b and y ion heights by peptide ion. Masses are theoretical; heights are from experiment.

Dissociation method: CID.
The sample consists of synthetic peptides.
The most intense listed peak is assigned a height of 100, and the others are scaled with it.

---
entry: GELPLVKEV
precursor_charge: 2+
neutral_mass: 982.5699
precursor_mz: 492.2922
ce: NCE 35
peak_list:
  187.071: 13  # b2
  247.129: 4  # y2
  300.155: 32  # b3
  342.718: 15  # y6^2
  375.224: 31  # y3
  397.208: 2  # b4
  399.260: 33  # y7^2
  433.753: 11  # b8^2
  463.781: 3  # y8^2
  474.292: 12  # y4
  510.292: 5  # b5
  587.376: 3  # y5
  609.361: 33  # b6
  684.429: 100  # y6
  737.456: 8  # b7
  797.513: 9  # y7
  866.498: 19  # b8

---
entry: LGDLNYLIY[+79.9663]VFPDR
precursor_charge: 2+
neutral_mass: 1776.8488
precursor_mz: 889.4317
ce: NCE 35
peak_list:
  286.140: 8  # b3
  290.146: 3  # y2
  387.199: 79  # y3
  399.224: 6  # b4
  495.228: 3  # y7^2
  513.267: 11  # b5
  534.267: 92  # y4
  551.770: 1  # y8^2
  633.336: 37  # y5
  676.330: 27  # b6
  690.323: 7  # y10^2
  746.865: 15  # y11^2
  789.414: 33  # b7
  804.379: 37  # y12^2
  832.890: 11  # y13^2
  876.365: 100  # y6
  902.498: 15  # b8
  989.449: 70  # y7
  1102.533: 93  # y8
  1145.528: 23  # b9
  1244.596: 62  # b10
  1265.597: 39  # y9
  1379.640: 25  # y10
  1391.665: 81  # b11
  1488.717: 3  # b12
  1492.724: 1  # y11
  1603.744: 8  # b13

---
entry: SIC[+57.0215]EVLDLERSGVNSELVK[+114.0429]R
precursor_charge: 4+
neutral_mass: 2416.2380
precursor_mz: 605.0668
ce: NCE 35
peak_list:
  172.780: 2  # y3^3
  201.123: 2  # b2
  315.208: 1  # y4^2
  361.154: 2  # b3
  417.257: 3  # y2
  490.197: 1  # b4
  516.325: 5  # y3
  534.297: 2  # y13^3
  572.639: 3  # y14^3
  589.265: 1  # b5
  629.409: 6  # y4
  643.357: 3  # y16^3
  680.332: 5  # b12^2
  686.371: 14  # y17^3
  702.349: 1  # b6
  729.867: 1  # b13^2
  739.715: 100  # y18^3
  758.452: 1  # y5
  777.409: 1  # y19^3
  786.888: 3  # b14^2
  830.404: 1  # b15^2
  858.455: 2  # y14^2
  894.925: 2  # b16^2
  914.997: 2  # y15^2
  964.532: 1  # y16^2